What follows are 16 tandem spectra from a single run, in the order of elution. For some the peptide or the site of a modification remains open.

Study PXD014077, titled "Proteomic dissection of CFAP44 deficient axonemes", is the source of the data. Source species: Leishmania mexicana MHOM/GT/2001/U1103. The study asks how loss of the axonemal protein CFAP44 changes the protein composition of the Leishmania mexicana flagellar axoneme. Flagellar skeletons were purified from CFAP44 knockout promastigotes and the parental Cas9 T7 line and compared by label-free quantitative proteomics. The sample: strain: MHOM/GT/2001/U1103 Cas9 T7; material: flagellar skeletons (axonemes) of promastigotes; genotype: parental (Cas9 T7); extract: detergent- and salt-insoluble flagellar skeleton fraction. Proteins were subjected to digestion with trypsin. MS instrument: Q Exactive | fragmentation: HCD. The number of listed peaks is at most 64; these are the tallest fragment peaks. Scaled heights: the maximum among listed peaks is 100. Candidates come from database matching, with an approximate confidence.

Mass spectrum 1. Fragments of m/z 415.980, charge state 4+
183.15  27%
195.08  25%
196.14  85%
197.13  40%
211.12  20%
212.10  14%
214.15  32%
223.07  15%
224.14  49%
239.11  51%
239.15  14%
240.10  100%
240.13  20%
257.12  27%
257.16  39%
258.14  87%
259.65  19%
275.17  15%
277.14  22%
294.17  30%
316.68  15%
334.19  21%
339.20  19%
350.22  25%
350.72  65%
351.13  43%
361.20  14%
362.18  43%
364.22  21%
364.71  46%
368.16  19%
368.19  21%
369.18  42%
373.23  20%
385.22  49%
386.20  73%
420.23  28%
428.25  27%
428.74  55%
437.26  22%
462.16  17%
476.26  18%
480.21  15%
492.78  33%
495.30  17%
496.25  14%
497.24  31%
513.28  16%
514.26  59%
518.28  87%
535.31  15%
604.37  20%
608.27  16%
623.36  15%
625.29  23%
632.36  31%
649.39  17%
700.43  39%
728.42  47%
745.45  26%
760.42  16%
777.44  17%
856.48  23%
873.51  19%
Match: QLHRPLQQQQQQK as its M+1 isotope [weak]; else QLHRPLQQQ(+0.98)QQQK [very weak]; else QLHRPLQQ(+0.98)QQQQK [very weak]
The extra dalton could be deamidation or an isotope peak.
Peak identities (best match): 214.15 a2, 224.14 b2-H2O, 257.12 internal QQ, 257.16 y2-H2O, 258.14 y2-NH3, 259.65 b4-NH3²⁺, 275.17 y2, 294.17 internal HR, 316.68 b5²⁺, 339.20 internal PLQ, 361.20 b3-H2O, 362.18 b3-NH3, 364.22 b6-H2O²⁺, 364.71 b6-NH3²⁺, 373.23 b6²⁺, 385.22 y3-H2O, 386.20 y3-NH3, 428.25 b7-H2O²⁺, 428.74 b7-NH3²⁺, 437.26 b7²⁺, 492.78 b8-NH3²⁺, 495.30 internal RPLQ, 513.28 y4-H2O, 514.26 y4-NH3, 518.28 b4-NH3, 535.31 b4, 604.37 a5, 632.36 b5, 728.42 b6-NH3, 745.45 b6, 856.48 b7-NH3, 873.51 b7

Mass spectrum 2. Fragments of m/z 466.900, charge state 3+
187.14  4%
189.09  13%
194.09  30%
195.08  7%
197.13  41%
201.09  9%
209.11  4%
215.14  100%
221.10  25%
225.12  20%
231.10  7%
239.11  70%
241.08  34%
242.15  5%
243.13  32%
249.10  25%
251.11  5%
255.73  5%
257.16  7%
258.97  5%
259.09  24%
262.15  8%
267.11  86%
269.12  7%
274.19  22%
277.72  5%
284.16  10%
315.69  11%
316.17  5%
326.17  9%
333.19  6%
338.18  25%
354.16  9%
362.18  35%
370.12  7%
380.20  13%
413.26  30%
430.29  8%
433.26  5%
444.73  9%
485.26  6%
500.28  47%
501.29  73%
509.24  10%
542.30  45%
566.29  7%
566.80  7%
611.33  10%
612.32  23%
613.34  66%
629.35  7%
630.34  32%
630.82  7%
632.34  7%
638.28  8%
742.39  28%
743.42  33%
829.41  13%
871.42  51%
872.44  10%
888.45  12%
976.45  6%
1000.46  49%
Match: HELEEEAERVR as its M+2 isotope [very strong]
Modifications: none
Molecular formula: C57H93N19O22
Theoretical neutral mass: 1395.6743 Da
Explained intensity: 61%
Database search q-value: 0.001
Stretches of unproven order: H1-E2, A7-E8, V10-R11
Peak identities: 201.09 internal EA, 215.14 internal EL-CO, 225.12 internal EL-H2O, 231.10 internal EE-CO, 239.11 a2, 241.08 internal EE-H2O, 243.13 internal EL, 249.10 b2-H2O, 257.16 y2-NH3, 259.09 internal EE, 267.11 b2, 274.19 y2, 315.69 y5²⁺, 362.18 b3-H2O, 380.20 b3, 413.26 y3-NH3, 430.29 y3, 444.73 y7²⁺, 509.24 b4, 542.30 y4-NH3, 613.34 y5-NH3, 638.28 b5, 742.39 y6-NH3, 871.42 y7-NH3, 888.45 y7, 1000.46 y8-NH3

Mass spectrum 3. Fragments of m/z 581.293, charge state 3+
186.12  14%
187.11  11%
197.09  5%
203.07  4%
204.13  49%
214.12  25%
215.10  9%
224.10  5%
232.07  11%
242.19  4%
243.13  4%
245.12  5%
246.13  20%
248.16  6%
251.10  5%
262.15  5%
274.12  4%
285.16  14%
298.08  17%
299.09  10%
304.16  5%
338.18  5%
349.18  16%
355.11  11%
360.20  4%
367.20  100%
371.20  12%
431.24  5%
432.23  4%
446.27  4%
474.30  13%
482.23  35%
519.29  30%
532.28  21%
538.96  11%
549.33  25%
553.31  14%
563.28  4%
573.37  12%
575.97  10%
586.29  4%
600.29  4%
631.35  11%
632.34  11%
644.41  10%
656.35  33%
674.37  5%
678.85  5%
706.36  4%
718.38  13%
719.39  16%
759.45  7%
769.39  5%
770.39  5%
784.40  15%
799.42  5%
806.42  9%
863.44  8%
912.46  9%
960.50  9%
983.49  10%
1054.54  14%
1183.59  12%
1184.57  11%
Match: VNAC(+57.02)IEAAQQHGISSR as its M+1 isotope [strong]
Modifications: carbamidomethylation on C4
Molecular formula: C70H117N25O25S
Theoretical neutral mass: 1739.8373 Da
Explained intensity: 26%
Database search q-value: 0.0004
Stretches of unproven order: V1-N2, C4-I5, G12-I13, S15-R16
Peak identities: 186.12 a2, 197.09 b2-NH3, 214.12 b2, 245.12 y2-NH3, 262.15 y2, 285.16 b3, 349.18 y3, 519.29 y5, 656.35 y6, 784.40 y7, 912.46 y8, 983.49 y9, 1054.54 y10, 1183.59 y11

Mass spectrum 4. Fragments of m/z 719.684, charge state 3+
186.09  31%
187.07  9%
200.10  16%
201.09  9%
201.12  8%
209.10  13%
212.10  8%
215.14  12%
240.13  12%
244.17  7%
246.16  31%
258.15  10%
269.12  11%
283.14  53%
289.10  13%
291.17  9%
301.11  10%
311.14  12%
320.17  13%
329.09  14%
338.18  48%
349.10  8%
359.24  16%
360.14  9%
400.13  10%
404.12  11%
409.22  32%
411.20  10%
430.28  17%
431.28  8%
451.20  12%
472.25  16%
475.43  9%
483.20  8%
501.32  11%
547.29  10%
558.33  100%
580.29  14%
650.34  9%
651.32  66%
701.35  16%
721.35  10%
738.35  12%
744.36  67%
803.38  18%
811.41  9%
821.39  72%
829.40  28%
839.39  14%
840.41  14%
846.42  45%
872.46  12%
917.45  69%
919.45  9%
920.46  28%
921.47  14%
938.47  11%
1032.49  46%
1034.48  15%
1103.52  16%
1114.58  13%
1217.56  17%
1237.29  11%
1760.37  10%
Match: SLHAGNASTVNADAQC(+57.02)GAALAR as its M+2 isotope [very strong]
Modifications: carbamidomethylation on C16
Molecular formula: C86H143N31O32S
Theoretical neutral mass: 2154.0236 Da
Explained intensity: 69%
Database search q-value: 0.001
Stretches of unproven order: S1-L2, G5-N6, Q15-C16, A21-R22
Peak identities: 186.09 internal NA, 187.07 internal AD, 200.10 internal AQ, 201.12 b2, 209.10 internal HA, 246.16 y2, 289.10 internal QC(+57.02), 301.11 internal NAD, 320.17 b3-H2O, 338.18 b3, 359.24 y3, 360.14 internal AQC(+57.02), 409.22 b4, 411.20 b9-H2O²⁺, 430.28 y4, 501.32 y5, 558.33 y6, 580.29 b6, 651.32 b7, 738.35 b8, 744.36 y15-NH3²⁺, 811.41 a9, 821.39 b9-H2O, 829.40 y8-NH3, 839.39 b9, 846.42 y8, 917.45 y9, 920.46 b10-H2O, 938.47 b10, 1032.49 y10, 1103.52 y11, 1217.56 y12

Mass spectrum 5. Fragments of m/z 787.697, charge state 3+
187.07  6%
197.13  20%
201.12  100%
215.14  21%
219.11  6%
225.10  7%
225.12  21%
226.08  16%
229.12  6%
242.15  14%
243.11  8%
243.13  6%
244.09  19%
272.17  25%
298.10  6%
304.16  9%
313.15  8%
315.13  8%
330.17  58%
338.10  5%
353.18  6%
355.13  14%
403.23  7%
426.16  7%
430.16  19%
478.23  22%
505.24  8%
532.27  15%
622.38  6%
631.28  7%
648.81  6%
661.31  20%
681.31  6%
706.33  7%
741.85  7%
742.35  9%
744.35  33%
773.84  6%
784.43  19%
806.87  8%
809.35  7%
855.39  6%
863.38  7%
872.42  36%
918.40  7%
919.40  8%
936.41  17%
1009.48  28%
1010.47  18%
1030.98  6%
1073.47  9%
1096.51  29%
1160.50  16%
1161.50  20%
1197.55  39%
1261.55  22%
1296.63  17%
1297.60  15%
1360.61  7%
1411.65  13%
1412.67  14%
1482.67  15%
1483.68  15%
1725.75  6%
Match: TVELQNEADVTSHQM(+15.99)EEVER as its M+1 isotope [very strong]
Modifications: oxidation on M15
Molecular formula: C95H154N28O40S
Theoretical neutral mass: 2359.0598 Da
Explained intensity: 56%
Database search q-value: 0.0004
Stretches of unproven order: T1-V2, L4-E7, A8-D9, Q14-M15, E19-R20
Peak identities: 201.12 b2, 304.16 y2, 315.13 internal NEA, 330.17 b3, 403.23 y3, 430.16 internal NEAD, 532.27 y4, 631.28 y10²⁺, 661.31 y5, 741.85 y13-CH4SO²⁺, 742.35 y13-CH4SO²⁺+i, 744.35 y6-CH4SO, 773.84 y13²⁺, 872.42 y7-CH4SO, 918.40 y7-H2O, 919.40 y7-H2O+i, 936.41 y7, 1009.48 y8-CH4SO, 1073.47 y8, 1160.50 y9, 1161.50 y9+i, 1197.55 y10-CH4SO, 1261.55 y10, 1360.61 y11, 1411.65 y12-CH4SO, 1482.67 y13-CH4SO, 1483.68 y13-CH4SO+i

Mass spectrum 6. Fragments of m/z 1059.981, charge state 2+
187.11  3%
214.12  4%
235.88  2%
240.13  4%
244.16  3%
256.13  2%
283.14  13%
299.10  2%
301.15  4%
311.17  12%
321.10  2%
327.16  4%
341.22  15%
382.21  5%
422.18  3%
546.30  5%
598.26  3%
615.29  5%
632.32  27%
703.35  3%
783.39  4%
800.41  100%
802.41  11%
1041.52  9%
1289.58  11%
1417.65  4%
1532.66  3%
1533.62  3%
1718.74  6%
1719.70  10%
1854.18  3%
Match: AAASVADDGASASEDPAPLC(+57.02)SR as its M+1 isotope [strong]
Modifications: carbamidomethylation on C20
Molecular formula: C84H136N26O36S
Theoretical neutral mass: 2116.9331 Da
Explained intensity: 68%
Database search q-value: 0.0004
Stretches of unproven order: A6-D7, G9-A10, S11-D15, P18-L19, C20-R22
Peak identities: 187.11 internal SV, 214.12 b3, 283.14 b4-H2O, 301.15 b4, 382.21 b5-H2O, 422.18 y3, 615.29 y5-NH3, 632.32 y5, 703.35 y6, 783.39 y7-NH3, 800.41 y7, 1289.58 y12, 1417.65 y14, 1532.66 y15, 1718.74 y17

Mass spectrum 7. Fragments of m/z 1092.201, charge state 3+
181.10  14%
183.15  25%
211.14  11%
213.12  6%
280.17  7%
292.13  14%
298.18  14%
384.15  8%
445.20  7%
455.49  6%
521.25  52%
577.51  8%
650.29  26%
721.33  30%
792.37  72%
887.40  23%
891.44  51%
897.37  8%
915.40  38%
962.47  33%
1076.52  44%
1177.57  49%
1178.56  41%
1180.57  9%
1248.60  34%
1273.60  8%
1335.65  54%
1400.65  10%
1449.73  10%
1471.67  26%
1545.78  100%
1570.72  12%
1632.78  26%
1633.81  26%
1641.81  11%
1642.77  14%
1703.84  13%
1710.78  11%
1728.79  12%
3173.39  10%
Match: YQQEQTHPTTSVAVASPLSATNAVAAEGMSAR as its M+1 isotope [very strong]
Modifications: none
Molecular formula: C137H221N41O50S
Theoretical neutral mass: 3272.5732 Da
Explained intensity: 82%
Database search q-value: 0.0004
Stretches of unproven order: Y1-Q2, Q3-H7, P8-V12, P17-L18, G28-R32
Peak identities: 183.15 internal PL-CO, 211.14 internal PL, 280.17 internal SPL-H2O, 292.13 b2, 298.18 internal SPL, 521.25 y5, 650.29 y6, 721.33 y7, 792.37 y8, 887.40 a7, 891.44 y9, 897.37 b7-H2O, 915.40 b7, 962.47 y10, 1076.52 y11, 1177.57 y12, 1248.60 y13, 1335.65 y14, 1400.65 b12, 1471.67 b13, 1545.78 y16, 1632.78 y17, 1641.81 b15, 1703.84 y18, 1710.78 b16-H2O, 1728.79 b16

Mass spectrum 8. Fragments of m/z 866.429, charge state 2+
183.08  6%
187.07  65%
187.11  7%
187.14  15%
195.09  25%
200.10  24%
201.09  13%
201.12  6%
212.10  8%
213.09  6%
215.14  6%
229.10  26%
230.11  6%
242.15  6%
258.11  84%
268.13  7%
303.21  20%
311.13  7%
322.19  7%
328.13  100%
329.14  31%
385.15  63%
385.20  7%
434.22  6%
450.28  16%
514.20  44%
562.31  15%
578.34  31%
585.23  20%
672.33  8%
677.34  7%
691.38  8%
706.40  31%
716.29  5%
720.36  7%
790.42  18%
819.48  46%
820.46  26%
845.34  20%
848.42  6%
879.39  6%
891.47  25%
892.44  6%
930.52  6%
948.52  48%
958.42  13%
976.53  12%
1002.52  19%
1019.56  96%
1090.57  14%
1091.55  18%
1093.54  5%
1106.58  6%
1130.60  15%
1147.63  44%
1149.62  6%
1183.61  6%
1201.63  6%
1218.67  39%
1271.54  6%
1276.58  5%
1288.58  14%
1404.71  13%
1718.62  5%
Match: C(+39.99)IAGEAQAELQQFRK [moderate]
Peak identities: 183.08 internal EA-H2O, 187.07 internal GE, 200.10 internal AQ, 201.09 internal EA, 229.10 a2, 242.15 internal LQ, 258.11 internal AGE, 303.21 y2, 328.13 b3, 385.15 b4, 450.28 y3, 514.20 b5, 578.34 y4, 585.23 b6, 706.40 y5, 819.48 y6, 930.52 y7-H2O, 948.52 y7, 1019.56 y8, 1130.60 y9-NH3, 1147.63 y9, 1201.63 y10-NH3, 1218.67 y10, 1404.71 y12

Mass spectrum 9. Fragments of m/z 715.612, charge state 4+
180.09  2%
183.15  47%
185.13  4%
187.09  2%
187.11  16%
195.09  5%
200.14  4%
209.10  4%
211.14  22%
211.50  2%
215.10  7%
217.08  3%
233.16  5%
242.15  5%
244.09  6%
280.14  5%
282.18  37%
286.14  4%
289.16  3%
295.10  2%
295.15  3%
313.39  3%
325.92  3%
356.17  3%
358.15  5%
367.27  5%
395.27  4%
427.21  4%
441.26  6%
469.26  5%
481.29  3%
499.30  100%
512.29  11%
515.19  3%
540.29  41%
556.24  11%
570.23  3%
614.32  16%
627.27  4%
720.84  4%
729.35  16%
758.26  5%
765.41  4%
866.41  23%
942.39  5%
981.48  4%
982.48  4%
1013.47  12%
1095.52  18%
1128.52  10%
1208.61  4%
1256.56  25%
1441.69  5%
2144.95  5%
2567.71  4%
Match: LFAHAPQSENLPLAIGADFHDDPINR as its M+1 isotope [very strong]
Modifications: none
Molecular formula: C128H192N36O39
Theoretical neutral mass: 2857.4147 Da
Explained intensity: 83%
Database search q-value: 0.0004
Stretches of unproven order: L1-H4, P6-Q7, S8-E9, P12-L13, A14-I15, G16-A17, P23-I24, N25-R26
Peak identities: 183.15 internal LP-CO, 185.13 internal LA, 209.10 internal AH, 211.14 internal LP, 217.08 internal SE, 233.16 a2, 242.15 internal AIG, 244.09 internal EN, 280.14 internal AHA, 282.18 internal PLA, 289.16 y2, 356.17 y6-H2O²⁺, 395.27 internal LPLA, 427.21 internal FAHA, 441.26 a4, 469.26 b4, 481.29 y4-H2O, 499.30 y4, 512.29 a5, 540.29 b5, 556.24 y9-NH3²⁺, 614.32 y5, 720.84 y13²⁺, 729.35 y6, 765.41 b7, 866.41 y7, 981.48 b9, 982.48 b9+i, 1013.47 y8, 1095.52 b10, 1128.52 y9, 1208.61 b11, 1256.56 y11

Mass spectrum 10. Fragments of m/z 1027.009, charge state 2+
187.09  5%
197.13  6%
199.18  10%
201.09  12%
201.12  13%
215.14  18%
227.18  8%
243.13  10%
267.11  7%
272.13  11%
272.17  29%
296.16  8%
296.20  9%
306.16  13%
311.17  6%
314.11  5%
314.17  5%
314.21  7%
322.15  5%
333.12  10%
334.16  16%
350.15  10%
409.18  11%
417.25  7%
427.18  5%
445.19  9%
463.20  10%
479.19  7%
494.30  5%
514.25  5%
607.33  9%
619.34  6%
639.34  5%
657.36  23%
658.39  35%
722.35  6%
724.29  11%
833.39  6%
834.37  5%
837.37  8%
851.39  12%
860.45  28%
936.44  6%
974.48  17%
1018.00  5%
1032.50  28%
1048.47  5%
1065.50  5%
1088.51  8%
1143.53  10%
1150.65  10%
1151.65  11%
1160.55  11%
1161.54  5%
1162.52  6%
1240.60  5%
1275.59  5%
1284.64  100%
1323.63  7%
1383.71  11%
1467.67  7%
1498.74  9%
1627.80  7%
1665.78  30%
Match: EIAEAFVLNVDEDEFRR as its M+1 isotope [strong]
Modifications: none
Molecular formula: C90H138N24O31
Theoretical neutral mass: 2050.9960 Da
Explained intensity: 15%
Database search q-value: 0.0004
Stretches of unproven order: E1-I2, E4-A5, F6-N9, V10-D11, E14-R17
Peak identities: 215.14 a2, 243.13 b2, 296.16 b3-H2O, 314.17 b3, 514.25 b5, 607.33 y4, 722.35 y5, 833.39 y6-H2O, 834.37 y6-NH3, 851.39 y6, 1018.00 p-NH3²⁺, 1048.47 y8-NH3, 1065.50 y8, 1161.54 y9-H2O, 1162.52 y9-NH3, 1275.59 y10-NH3

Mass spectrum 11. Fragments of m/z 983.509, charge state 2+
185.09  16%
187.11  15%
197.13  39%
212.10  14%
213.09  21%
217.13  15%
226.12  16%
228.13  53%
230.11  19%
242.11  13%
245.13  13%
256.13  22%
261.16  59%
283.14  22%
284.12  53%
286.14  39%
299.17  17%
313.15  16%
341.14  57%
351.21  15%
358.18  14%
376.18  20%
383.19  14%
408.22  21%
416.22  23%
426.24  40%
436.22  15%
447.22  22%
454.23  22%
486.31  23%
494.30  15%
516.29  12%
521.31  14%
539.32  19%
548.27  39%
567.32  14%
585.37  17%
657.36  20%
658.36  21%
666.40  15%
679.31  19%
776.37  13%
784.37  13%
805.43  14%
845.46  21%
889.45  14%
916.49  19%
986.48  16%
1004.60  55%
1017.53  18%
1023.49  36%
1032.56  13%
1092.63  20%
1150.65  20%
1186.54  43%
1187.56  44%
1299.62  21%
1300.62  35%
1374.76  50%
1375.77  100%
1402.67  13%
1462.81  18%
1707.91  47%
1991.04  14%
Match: VPAN(+0.98)GLLLYSGTVMTADNK as its M+1 isotope [strong]
Modifications: deamidation on N4
Molecular formula: C86H141N21O29S
Theoretical neutral mass: 1963.9925 Da
Explained intensity: 34%
Stretches of unproven order: V1-P2, A3-N4, G5-L7, S10-V13, N18-K19
Peak identities: 197.13 b2, 261.16 y2, 284.12 internal PAN(+0.98), 286.14 internal N(+0.98)GL, 341.14 internal PAN(+0.98)G, 358.18 y3-H2O, 376.18 y3, 383.19 b4, 447.22 y4, 454.23 internal PAN(+0.98)GL, 548.27 y5, 567.32 internal PAN(+0.98)GLL, 679.31 y6, 1023.49 y10, 1186.54 y11, 1299.62 y12, 1300.62 y12+i

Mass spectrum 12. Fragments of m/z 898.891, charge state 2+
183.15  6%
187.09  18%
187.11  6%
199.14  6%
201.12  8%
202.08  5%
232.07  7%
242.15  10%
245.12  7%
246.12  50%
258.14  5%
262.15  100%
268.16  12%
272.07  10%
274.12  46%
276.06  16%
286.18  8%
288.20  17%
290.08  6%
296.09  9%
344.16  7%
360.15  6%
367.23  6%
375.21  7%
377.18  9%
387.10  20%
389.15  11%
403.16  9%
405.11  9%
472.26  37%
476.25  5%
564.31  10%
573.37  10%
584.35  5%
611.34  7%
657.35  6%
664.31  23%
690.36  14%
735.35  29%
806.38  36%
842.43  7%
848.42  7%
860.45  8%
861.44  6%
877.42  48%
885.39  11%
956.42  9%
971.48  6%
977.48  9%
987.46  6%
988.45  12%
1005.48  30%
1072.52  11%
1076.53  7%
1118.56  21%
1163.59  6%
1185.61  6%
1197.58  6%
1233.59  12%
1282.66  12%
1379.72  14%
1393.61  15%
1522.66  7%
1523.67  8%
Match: SWEC(+57.02)DLQAAAGMVDSR as its M+1 isotope [very strong]
Modifications: carbamidomethylation on C4
Molecular formula: C73H114N22O27S2
Theoretical neutral mass: 1794.7665 Da
Explained intensity: 62%
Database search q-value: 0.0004
Stretches of unproven order: S1-W2, G11-M12, S15-R16
Peak identities: 242.15 internal LQ, 245.12 y2-NH3, 246.12 a2, 262.15 y2, 272.07 internal EC(+57.02)-H2O, 274.12 b2, 276.06 internal C(+57.02)D, 290.08 internal EC(+57.02), 360.15 y3-NH3, 377.18 y3, 387.10 internal EC(+57.02)D-H2O, 389.15 internal C(+57.02)DL, 403.16 b3, 405.11 internal EC(+57.02)D, 476.25 y4, 664.31 y6, 735.35 y7, 806.38 y8, 877.42 y9, 987.46 y10-H2O, 988.45 y10-NH3, 1005.48 y10, 1118.56 y11, 1233.59 y12, 1393.61 y13, 1522.66 y14, 1523.67 y14+i

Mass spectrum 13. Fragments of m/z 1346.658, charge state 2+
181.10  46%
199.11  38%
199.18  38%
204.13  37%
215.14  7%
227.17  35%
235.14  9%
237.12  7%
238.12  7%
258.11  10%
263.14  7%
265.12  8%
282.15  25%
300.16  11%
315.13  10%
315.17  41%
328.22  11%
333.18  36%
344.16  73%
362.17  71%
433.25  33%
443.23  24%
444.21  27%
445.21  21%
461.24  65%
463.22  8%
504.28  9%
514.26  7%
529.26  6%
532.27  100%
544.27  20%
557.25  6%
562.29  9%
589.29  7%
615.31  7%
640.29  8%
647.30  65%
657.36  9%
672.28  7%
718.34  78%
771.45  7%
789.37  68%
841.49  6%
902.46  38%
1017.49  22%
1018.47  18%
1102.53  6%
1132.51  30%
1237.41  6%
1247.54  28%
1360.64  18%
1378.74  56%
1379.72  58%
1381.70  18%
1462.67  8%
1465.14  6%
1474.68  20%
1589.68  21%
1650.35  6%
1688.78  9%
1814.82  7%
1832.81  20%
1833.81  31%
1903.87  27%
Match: LLTPTYVAGSVDNLDDDLAADAQEGK as its M+1 isotope [very strong]
Modifications: none
Molecular formula: C115H183N29O45
Theoretical neutral mass: 2690.2923 Da
Explained intensity: 78%
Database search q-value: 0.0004
Stretches of unproven order: P4-V7, G9-S10, G25-K26
Peak identities: 181.10 internal TP-H2O, 199.11 internal TP, 199.18 a2, 204.13 y2, 215.14 internal LT, 227.17 b2, 235.14 internal YV-CO, 237.12 internal TY-CO, 258.11 internal QE, 263.14 internal YV, 265.12 internal TY, 282.15 internal TPT-H2O, 300.16 internal TPT, 315.13 internal DAQ, 315.17 y3-H2O, 328.22 b3, 333.18 y3, 344.16 internal PTY-H2O, 362.17 internal PTY, 443.23 y4-H2O, 444.21 y4-NH3, 461.24 y4, 463.22 internal TPTY, 514.26 y5-H2O, 532.27 y5, 647.30 y6, 718.34 y7, 789.37 y8, 841.49 b8-H2O, 902.46 y9, 1017.49 y10, 1132.51 y11, 1247.54 y12, 1360.64 y13, 1474.68 y14, 1589.68 y15, 1688.78 y16, 1814.82 y18-H2O, 1832.81 y18, 1833.81 y18+i, 1903.87 y19

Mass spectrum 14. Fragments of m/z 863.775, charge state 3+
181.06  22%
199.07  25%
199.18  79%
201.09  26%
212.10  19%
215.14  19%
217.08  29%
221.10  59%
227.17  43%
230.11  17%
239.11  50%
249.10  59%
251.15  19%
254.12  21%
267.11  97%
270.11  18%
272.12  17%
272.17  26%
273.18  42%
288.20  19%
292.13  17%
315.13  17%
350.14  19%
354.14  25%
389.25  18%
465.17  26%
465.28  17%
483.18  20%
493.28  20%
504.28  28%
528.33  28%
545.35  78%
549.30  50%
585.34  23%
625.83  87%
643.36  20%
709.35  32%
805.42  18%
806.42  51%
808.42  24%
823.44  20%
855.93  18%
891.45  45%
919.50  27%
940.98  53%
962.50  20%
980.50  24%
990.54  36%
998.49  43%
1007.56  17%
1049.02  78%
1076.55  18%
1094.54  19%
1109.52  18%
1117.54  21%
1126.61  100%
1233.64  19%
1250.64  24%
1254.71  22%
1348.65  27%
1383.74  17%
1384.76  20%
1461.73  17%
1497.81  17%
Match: EAAASSEIC(+57.02)TALEKPVEEAALEIR as its M+2 isotope [strong]
Modifications: carbamidomethylation on C9
Molecular formula: C109H183N29O41S
Theoretical neutral mass: 2586.2847 Da
Explained intensity: 11%
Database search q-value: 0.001
Stretches of unproven order: E1-A2, A4-L12, P15-E22, I23-R24
Peak identities: 201.09 b2, 254.12 b3-H2O, 272.12 b3, 288.20 y2, 1126.61 y10, 1254.71 y11, 1383.74 y12

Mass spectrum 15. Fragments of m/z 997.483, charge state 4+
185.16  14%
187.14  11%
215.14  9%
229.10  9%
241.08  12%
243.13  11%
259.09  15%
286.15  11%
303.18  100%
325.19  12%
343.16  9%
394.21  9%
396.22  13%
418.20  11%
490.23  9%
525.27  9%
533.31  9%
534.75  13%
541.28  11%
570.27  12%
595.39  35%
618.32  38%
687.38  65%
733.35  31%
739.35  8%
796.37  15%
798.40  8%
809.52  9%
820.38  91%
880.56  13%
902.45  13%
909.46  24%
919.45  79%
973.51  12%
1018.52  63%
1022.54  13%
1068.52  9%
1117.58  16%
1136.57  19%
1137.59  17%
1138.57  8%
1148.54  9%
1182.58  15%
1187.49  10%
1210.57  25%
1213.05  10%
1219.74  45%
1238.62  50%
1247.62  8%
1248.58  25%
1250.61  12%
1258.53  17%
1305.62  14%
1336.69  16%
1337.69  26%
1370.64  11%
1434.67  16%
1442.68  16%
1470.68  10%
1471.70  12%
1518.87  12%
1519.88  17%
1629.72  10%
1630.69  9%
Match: VIAC(+57.02)ASHGILTDPAC(+57.02)DRINAC(+57.02)EALEEVVVSDSIDQR as its M+3 isotope [strong]
Modifications: carbamidomethylation on C4, carbamidomethylation on C15 and carbamidomethylation on C21
Molecular formula: C164H271N49O60S3
Theoretical neutral mass: 3982.8823 Da
Explained intensity: 52%
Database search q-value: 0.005
Stretches of unproven order: V1-H7, T11-D12, P13-A20, L24-E26, S32-I33, Q35-R36
Peak identities: 185.16 a2, 187.14 internal LT-CO, 215.14 internal LT, 241.08 internal EE-H2O, 243.13 internal LE, 259.09 internal EE, 286.15 y2-NH3, 303.18 y2, 418.20 y3, 618.32 y5, 733.35 y6, 739.35 b7, 796.37 b8, 820.38 y7, 909.46 b9, 919.45 y8, 1018.52 y9, 1022.54 b10, 1068.52 b20²⁺, 1117.58 y10, 1148.54 b21²⁺, 1213.05 b22²⁺, 1238.62 b12, 1248.58 b23²⁺

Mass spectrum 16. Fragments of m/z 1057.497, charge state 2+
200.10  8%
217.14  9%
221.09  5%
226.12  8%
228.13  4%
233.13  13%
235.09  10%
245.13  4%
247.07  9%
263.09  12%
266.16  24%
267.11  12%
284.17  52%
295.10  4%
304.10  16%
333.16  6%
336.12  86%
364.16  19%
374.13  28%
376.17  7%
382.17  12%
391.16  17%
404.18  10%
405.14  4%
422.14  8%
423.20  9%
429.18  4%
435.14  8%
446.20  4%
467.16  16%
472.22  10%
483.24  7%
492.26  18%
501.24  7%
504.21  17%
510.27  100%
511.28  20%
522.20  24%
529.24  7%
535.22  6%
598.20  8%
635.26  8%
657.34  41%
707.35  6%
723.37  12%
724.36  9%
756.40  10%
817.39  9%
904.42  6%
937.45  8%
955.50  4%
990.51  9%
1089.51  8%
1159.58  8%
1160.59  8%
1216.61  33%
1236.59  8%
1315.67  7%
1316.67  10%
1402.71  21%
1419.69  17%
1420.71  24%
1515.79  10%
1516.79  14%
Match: YGDMMLSVGGFAQVFPEHK as its M+1 isotope [very strong]
Modifications: none
Molecular formula: C96H141N23O27S2
Theoretical neutral mass: 2111.9809 Da
Explained intensity: 64%
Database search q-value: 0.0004
Stretches of unproven order: Y1-G2, G10-F11, A12-Q13, P16-E17, H18-K19
Peak identities: 200.10 internal AQ, 217.14 internal ML-CO, 221.09 b2, 228.13 internal QV, 235.09 internal MM-CO, 245.13 internal ML, 247.07 internal DM, 263.09 internal MM, 266.16 y2-H2O, 267.11 internal EH, 284.17 y2, 304.10 internal GDM, 333.16 internal GGFA, 336.12 b3, 364.16 internal PEH, 376.17 internal MML, 435.14 internal GDMM, 467.16 b4, 492.26 y4-H2O, 510.27 y4, 598.20 b5, 657.34 y5, 756.40 y6, 955.50 y8, 1159.58 y10, 1160.59 y10+i, 1216.61 y11, 1315.67 y12, 1316.67 y12+i, 1402.71 y13, 1515.79 y14, 1516.79 y14+i